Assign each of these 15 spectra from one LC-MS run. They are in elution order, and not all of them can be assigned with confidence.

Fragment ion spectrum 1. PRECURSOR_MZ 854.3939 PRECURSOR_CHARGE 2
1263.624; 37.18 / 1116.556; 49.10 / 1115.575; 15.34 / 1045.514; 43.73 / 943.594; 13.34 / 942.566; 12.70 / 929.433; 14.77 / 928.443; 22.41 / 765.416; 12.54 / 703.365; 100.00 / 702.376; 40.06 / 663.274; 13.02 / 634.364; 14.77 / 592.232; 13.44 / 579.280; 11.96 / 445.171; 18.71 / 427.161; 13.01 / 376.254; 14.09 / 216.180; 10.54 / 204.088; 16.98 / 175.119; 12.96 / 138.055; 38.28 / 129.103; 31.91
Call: GDSGGAFAVQDPN[+0.9840]DKTK (65%); GDSGGAFAVQ[+0.9840]DPNDKTK (15%); other (20%)
The fragments leave the site open.
Protein match: Complement C1s subcomponent (C1S, P09871)
Fragment annotation for the first candidate: y1-18 129.103 | y3 376.254 | b6-18 427.161 | b6 445.171 | b7 592.232 | b8 663.274 | y6 703.365 | y8-18 928.443 | y8-17 929.433 | y9 1045.514 | y10 1116.556 | y11 1263.624

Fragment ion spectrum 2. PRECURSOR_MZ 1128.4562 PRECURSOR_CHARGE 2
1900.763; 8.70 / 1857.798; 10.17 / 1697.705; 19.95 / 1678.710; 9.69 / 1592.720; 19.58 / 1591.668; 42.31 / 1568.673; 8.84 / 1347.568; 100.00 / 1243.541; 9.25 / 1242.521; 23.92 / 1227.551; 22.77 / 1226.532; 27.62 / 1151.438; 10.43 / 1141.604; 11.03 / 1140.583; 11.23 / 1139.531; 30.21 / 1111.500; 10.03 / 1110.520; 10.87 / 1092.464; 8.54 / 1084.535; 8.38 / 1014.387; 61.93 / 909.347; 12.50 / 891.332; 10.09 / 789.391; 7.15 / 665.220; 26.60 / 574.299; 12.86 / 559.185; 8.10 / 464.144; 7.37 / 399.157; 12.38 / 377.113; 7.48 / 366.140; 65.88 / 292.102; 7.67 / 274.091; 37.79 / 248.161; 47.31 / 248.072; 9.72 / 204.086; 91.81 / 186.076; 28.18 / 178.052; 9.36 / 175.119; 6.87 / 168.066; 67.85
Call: SC[+57.0215]ESNSPFPVHPGTAEC[+57.0215]C[+47.9847]TK (90%)
Precursor error: +2.2 ppm | Intensity explained: 44% | Protein match: Vitamin D-binding protein (GC, P02774)
Fragment annotation: b2 248.072 | y2 248.161 | b3 377.113 | y3 399.157 | b4 464.144 | y4 559.185 | b6 665.220 | b8-18 891.332 | b8 909.347 | y9 1014.387 | y10 1151.438 | b11 1242.521 | y12 1347.568 | b15 1568.673 | y14 1591.668 | y15 1678.710 | b16 1697.705

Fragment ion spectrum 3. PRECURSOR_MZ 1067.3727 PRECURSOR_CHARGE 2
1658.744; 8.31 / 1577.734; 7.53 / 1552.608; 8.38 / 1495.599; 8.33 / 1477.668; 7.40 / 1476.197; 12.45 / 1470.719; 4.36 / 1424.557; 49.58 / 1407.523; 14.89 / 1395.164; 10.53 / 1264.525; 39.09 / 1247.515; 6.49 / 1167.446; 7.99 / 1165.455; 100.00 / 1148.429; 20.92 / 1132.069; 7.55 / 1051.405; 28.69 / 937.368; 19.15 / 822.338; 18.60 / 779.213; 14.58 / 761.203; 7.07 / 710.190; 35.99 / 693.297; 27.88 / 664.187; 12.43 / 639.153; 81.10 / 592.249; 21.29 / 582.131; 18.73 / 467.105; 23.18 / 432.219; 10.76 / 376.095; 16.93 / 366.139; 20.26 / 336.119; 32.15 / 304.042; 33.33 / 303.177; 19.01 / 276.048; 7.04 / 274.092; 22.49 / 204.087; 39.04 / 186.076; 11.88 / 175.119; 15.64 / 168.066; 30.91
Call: C[+39.9949]C[+57.0215]YDGAC[+57.0215]VNNDETC[+57.0215]EQR (90%)
Precursor error: +0.8 ppm | Intensity explained: 72% | Protein match: Complement C5 (C5, P01031)
Fragment annotation: y1 175.119 | a2 276.048 | y2 303.177 | b2 304.042 | int YDG 336.119 | y3 432.219 | b3 467.105 | b4 582.131 | y4 592.249 | b5 639.153 | y5 693.297 | b6 710.190 | y6 822.338 | y7 937.368 | y8 1051.405 | y9-17 1148.429 | y9 1165.455 | y10 1264.525 | y11-17 1407.523 | y11 1424.557 | y12 1495.599 | y13 1552.608

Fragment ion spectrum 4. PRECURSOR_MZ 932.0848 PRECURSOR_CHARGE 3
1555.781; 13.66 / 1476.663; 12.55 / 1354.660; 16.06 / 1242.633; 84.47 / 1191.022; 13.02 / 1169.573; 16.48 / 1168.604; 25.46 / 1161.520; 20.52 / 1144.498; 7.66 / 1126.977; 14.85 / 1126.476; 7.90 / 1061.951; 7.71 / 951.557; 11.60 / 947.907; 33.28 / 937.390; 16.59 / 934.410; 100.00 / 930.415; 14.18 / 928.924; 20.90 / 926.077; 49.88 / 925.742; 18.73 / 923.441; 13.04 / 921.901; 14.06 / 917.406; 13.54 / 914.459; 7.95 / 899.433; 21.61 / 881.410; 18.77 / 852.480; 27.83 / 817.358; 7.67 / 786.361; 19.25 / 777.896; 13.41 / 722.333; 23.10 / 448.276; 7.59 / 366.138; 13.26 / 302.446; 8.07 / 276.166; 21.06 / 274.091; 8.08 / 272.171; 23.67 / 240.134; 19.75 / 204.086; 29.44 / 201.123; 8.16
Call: LISVEQEC[+57.0215]C[+57.0215]LDPTSQTNC[+57.0215]FHEPK via the M+2 peak (45%); other (55%)
Fragment annotation: y6 817.358 | y15^2+ 917.406 | precursor-17^3+ 925.742 | precursor-17^3+ isotope 926.077 | y17^2+ 1061.951

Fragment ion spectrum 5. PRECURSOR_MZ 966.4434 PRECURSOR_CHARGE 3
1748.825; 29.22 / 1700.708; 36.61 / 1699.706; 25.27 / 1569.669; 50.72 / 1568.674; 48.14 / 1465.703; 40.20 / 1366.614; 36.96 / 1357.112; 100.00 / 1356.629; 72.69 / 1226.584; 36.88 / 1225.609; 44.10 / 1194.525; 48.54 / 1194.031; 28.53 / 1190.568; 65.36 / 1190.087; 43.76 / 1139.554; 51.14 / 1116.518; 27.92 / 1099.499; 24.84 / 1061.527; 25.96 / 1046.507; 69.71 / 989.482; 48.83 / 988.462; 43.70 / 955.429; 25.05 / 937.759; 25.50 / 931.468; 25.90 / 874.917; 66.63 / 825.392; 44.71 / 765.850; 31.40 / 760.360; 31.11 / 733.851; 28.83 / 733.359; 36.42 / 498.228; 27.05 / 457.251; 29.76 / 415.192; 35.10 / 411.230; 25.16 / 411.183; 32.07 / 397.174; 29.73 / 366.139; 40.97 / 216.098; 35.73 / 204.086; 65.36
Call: MHQSLTQQ[+0.9840]RSSDMSLPDSM[+15.9949]GAFNRR (10%); MHQSLTQ[+0.9840]QRSSDMSLPDSM[+15.9949]GAFNRR (10%); MHQSLTQQRSSDMSLPDSM[+15.9949]GAFNRR via the M+1 peak (5%); other (75%)
Fragment annotation for the first candidate: b8 955.429

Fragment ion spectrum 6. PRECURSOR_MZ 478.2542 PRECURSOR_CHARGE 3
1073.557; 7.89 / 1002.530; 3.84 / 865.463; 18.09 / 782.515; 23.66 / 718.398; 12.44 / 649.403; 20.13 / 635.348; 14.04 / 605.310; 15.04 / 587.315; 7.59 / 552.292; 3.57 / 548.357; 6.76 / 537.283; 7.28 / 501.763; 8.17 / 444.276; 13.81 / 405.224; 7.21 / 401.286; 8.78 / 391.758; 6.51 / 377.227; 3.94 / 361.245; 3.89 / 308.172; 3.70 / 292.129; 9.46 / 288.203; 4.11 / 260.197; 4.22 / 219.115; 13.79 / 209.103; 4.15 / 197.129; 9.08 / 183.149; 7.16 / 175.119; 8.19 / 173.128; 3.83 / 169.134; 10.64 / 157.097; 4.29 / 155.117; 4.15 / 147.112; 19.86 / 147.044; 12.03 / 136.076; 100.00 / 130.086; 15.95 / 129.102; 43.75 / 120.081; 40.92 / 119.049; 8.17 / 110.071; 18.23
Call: YPVAHFIDQ[+0.9840]TLK (98%)
Precursor error: +0.7 ppm | Intensity explained: 69% | Protein match: Plasma protease C1 inhibitor (SERPING1, P05155)
Fragment annotation: imm H 110.071 | imm F 120.081 | y1-18 129.102 | y1-17 130.086 | imm Y 136.076 | y1 147.112 | int PV-28 169.134 | int PV 197.129 | int AH 209.103 | y2 260.197 | int VAH 308.172 | y3 361.245 | int PVAH 405.224 | y8^2+ 501.763 | y9^2+ 537.283 | int PVAHF 552.292 | y5 605.310 | y11^2+ 635.348 | y6 718.398 | y7 865.463 | y8 1002.530 | y9 1073.557

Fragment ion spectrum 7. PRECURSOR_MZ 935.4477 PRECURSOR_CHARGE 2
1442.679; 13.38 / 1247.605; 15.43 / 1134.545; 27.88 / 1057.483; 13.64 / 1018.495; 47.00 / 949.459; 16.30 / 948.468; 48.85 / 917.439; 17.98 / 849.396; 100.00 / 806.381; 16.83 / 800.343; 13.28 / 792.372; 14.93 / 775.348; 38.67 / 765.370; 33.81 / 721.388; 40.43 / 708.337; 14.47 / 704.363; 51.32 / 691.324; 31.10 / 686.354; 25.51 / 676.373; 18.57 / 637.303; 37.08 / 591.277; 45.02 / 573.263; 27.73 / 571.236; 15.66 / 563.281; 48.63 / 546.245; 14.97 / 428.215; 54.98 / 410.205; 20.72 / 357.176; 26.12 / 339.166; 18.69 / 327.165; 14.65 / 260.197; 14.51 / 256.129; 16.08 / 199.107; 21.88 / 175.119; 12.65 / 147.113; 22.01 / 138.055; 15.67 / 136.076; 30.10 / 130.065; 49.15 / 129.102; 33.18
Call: TPSAAYLW[+31.9898]VGTGASEAEK (90%)
Precursor error: +0.9 ppm | Intensity explained: 63% | Protein match: Gelsolin (GSN, P06396)
Fragment annotation: y1-18 129.102 | imm Y 136.076 | y1 147.113 | b2 199.107 | int PSA 256.129 | int PSAA 327.165 | b4-18 339.166 | b4 357.176 | b5-18 410.205 | b5 428.215 | y5-17 546.245 | a6 563.281 | b6-18 573.263 | b6 591.277 | b7-18 686.354 | y7 691.324 | b7 704.363 | y8-17 775.348 | y8 792.372 | y9 849.396 | y10 948.468 | y13 1442.679

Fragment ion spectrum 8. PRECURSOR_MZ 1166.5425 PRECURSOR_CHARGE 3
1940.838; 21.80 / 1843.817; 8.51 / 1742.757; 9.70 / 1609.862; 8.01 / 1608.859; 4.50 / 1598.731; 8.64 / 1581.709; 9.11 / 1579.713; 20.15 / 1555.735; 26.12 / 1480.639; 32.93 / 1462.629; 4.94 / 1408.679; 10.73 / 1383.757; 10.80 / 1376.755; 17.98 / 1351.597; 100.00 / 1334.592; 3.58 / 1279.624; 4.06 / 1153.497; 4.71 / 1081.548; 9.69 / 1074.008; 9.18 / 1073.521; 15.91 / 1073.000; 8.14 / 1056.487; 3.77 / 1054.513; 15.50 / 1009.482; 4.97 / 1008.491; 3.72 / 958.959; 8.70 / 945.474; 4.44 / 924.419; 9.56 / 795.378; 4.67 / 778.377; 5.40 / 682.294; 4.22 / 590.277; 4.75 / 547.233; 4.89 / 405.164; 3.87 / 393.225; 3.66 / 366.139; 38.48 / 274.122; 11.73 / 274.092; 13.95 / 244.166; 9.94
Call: LC[+57.0215]MAALKHQ[+0.9840]PQEFPTYVEPTNDEIC[+57.0215]EAFR via the M+2 peak (85%); other (15%)
Intensity explained: 66%
Fragment annotation: b2 274.122 | y3 393.225 | b3 405.164 | b5 547.233 | y5 682.294 | b13^2+ 778.377 | y6 795.378 | y7 924.419 | b16^2+ 958.959 | b17^2+ 1008.491 | b9 1054.513 | b18^2+ 1073.000 | y9 1153.497 | b11 1279.624 | y11-17 1334.592 | y11 1351.597 | b12 1408.679 | y12-18 1462.629 | y12 1480.639 | b13 1555.735 | y13 1579.713 | y14 1742.757 | y15 1843.817 | y16 1940.838

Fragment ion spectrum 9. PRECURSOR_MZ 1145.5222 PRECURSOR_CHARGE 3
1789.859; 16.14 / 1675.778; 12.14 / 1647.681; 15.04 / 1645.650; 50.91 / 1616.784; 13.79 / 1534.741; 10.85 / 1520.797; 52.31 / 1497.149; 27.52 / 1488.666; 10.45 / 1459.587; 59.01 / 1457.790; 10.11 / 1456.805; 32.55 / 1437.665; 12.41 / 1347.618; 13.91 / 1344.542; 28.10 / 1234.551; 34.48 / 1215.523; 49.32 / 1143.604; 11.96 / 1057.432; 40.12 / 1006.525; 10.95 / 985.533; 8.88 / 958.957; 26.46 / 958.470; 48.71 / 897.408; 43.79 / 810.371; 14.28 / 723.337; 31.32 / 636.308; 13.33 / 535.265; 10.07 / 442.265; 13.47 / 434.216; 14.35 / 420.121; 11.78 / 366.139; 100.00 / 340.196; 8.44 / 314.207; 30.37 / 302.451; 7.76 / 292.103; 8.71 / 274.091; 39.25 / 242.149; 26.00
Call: SLLQPNKFGGTIC[+57.0215]SGDIWDQ[+0.9840]ASC[+57.0215]SSSTTC[+57.0215]VR via the M+1 peak (85%); other (15%)
Intensity explained: 50% | Protein match: Complement component C8 alpha chain (C8A, P07357)
Fragment annotation: int LQ 242.149 | b3 314.207 | int PNK 340.196 | y3 434.216 | b4 442.265 | y4 535.265 | y5 636.308 | y6 723.337 | y7 810.371 | y8 897.408 | b9 985.533 | y9 1057.432 | b11 1143.604 | y11 1215.523 | y12 1344.542 | b25-17^2+ 1347.618 | y13 1459.587 | y14 1645.650 | b16 1675.778

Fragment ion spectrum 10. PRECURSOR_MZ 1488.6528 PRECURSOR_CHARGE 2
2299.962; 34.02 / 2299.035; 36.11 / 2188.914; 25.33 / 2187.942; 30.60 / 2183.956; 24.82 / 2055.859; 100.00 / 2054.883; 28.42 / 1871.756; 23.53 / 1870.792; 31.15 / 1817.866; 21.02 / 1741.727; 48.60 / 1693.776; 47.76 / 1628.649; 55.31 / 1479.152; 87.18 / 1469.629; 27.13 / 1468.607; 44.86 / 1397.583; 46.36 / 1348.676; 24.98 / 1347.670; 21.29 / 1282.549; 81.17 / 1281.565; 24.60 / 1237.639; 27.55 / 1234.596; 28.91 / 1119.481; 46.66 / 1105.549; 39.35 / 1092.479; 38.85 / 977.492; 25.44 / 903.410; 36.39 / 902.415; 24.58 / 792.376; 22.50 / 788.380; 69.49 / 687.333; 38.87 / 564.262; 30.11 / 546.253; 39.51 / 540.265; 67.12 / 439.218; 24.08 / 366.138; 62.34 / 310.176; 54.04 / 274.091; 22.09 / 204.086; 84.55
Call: ELSSFIDKGQELC[+57.0215]ADYSEN[+0.9840]TFTEYK via the M+1 peak (90%)
Intensity explained: 75% | Protein match: Vitamin D-binding protein (GC, P02774)
Fragment annotation: y2 310.176 | y3 439.218 | y4 540.265 | b5-18 546.253 | b5 564.262 | y5 687.333 | y6 788.380 | b7 792.376 | y7 903.410 | b9 977.492 | y18^2+ 1092.479 | b10 1105.549 | y9 1119.481 | b11 1234.596 | y10 1282.549 | b12 1347.670 | b12 isotope 1348.676 | y11 1397.583 | y12 1468.607 | precursor-18^2+ 1479.152 | y13 1628.649 | b15 1693.776 | y14 1741.727 | y15 1870.792 | b18-18 2054.883 | y17 2055.859 | y18 2183.956 | b19 2187.942

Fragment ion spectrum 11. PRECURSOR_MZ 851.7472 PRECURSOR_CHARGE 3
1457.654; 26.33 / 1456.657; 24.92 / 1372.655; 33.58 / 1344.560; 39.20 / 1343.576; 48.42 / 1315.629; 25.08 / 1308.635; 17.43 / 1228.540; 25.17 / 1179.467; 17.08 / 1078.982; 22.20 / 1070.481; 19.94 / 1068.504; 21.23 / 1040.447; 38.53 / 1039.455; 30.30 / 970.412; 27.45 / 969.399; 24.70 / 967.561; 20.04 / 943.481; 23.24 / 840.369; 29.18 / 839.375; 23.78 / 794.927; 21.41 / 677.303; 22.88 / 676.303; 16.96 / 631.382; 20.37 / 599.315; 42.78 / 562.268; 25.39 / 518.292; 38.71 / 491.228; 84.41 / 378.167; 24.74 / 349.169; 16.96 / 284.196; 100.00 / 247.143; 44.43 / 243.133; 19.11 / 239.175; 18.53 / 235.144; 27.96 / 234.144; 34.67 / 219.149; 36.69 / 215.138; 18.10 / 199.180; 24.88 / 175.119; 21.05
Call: GLLIFDASSSW[+3.9949]GPQM[+15.9949]SASVHLDSK (35%); other (65%)
Fragment annotation: y2 234.144 | b3 284.196 | y3 349.169 | y5 599.315 | y9 943.481 | y20^2+ 1078.982 | y12 1315.629 | y13 1372.655

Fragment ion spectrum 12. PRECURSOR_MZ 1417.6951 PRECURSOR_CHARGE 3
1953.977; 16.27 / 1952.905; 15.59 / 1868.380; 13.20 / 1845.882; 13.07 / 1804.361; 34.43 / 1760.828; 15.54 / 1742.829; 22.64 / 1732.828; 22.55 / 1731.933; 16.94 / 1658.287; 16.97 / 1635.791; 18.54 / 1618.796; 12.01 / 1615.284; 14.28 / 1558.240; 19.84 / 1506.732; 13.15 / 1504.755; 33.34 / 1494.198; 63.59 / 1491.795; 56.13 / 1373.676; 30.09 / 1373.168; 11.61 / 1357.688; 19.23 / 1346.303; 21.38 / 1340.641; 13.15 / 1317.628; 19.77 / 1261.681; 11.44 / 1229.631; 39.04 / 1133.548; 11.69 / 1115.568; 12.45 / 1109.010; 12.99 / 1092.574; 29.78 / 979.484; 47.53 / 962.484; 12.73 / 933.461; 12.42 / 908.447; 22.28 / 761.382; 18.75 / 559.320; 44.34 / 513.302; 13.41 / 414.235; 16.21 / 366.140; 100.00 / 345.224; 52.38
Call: VLSNVESGFSLKPC[+57.0215]ALSEIGC[+57.0215]HMNIFQHLAFSDVDVAR via the M+3 peak (90%)
Intensity explained: 53% | Protein match: Plasma kallikrein (KLKB1, P03952)
Fragment annotation: y3 345.224 | b4 414.235 | b5 513.302 | y5 559.320 | y7 761.382 | y8 908.447 | b9 933.461 | y9 979.484 | y10 1092.574 | y19^2+ 1109.010 | b11-18 1115.568 | y11 1229.631 | b12 1261.681 | y12-17 1340.641 | y12 1357.688 | y26^2+ 1494.198 | y13 1504.755 | y27^2+ 1558.240 | y29^2+ 1658.287 | y16-17 1845.882 | y33^2+ 1868.380

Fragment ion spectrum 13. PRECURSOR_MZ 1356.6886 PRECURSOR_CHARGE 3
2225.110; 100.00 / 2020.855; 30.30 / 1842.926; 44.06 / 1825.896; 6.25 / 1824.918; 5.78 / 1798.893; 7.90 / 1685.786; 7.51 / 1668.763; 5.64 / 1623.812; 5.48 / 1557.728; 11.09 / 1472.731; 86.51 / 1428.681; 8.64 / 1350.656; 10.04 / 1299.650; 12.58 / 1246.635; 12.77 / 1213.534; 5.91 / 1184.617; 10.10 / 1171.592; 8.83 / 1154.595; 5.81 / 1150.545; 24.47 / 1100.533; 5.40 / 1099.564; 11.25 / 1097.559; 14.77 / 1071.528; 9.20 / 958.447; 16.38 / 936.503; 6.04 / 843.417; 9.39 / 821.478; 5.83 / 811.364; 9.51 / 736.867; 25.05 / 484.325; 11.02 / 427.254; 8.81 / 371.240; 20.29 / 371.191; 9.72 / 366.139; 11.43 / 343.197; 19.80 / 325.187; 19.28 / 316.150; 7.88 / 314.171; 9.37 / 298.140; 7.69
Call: DLEIEVVLFHPN[+0.9840]YN[+0.9840]INGKKEAGIPEFYDYDVALIK (30%); DLEIEVVLFHPNYN[+0.9840]IN[+0.9840]GKKEAGIPEFYDYDVALIK (5%); DLEIEVVLFHPN[+0.9840]YNIN[+0.9840]GKKEAGIPEFYDYDVALIK (5%); other (60%)
The fragments leave the site open.
Fragment annotation for the first candidate: int EAGI 371.191 | y12^2+ 736.867 | y7 821.478 | b14^2+ 843.417 | y8 936.503 | y9 1099.564 | y10 1246.635 | y12 1472.731 | b14-17 1668.763 | b14 1685.786 | b15 1798.893 | y16-18 1824.918 | y16-17 1825.896 | y16 1842.926

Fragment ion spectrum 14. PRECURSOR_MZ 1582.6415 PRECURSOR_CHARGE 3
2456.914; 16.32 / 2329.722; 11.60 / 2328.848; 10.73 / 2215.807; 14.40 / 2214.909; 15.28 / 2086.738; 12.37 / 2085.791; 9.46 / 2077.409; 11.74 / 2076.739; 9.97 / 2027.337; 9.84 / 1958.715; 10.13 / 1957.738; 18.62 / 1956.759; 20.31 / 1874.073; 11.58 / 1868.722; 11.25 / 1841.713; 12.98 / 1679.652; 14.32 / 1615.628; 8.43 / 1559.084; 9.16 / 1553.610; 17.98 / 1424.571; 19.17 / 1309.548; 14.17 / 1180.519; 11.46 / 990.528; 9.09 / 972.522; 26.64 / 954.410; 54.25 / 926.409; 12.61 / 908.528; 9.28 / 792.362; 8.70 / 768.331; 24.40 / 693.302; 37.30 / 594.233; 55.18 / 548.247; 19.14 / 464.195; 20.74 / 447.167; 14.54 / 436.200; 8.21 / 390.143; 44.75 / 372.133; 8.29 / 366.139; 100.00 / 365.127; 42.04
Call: DTWVEHWPEEDEC[+57.0215]QDEENQKQ[+0.9840]C[+57.0215]QDLGAFTESMVVFGC[+57.0215]PN via the M+1 peak (85%); other (15%)
Intensity explained: 61% | Protein match: Complement C3 (C3, P01024)
Fragment annotation: int FGC[+57.0215] 365.127 | y3-18 372.133 | y3 390.143 | y4 447.167 | int VFGC[+57.0215] 464.195 | y5 594.233 | y6 693.302 | b6 768.331 | y7 792.362 | a7 926.409 | b7 954.410 | b9 1180.519 | b10 1309.548 | b11 1424.571 | b12 1553.610 | b24^2+ 1559.084 | b25^2+ 1615.628 | b27^2+ 1679.652 | b14 1841.713 | b15 1956.759 | b16 2085.791 | b18 2328.848 | b19 2456.914

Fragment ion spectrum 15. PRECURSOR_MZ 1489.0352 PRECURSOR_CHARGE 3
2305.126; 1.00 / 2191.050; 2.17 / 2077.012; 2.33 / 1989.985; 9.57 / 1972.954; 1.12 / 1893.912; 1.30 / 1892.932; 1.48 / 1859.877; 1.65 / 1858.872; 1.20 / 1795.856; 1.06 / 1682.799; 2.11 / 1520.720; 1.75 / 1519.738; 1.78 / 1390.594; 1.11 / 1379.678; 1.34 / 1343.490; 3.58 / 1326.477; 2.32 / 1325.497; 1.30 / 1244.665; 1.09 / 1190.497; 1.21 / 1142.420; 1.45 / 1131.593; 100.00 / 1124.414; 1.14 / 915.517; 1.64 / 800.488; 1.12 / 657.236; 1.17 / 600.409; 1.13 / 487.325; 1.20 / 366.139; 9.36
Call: no confident match

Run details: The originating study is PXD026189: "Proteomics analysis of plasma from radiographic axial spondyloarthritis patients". The origin of the sample is Homo sapiens. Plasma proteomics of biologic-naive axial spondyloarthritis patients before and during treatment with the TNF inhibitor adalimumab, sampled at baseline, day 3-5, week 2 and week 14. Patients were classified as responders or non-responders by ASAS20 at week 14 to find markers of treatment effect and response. Experimental condition: material: depleted plasma; treatment: adalimumab; clinical group: axial spondyloarthritis, responder. The proteins were cleaved with trypsin. Spectra from Q Exactive HF.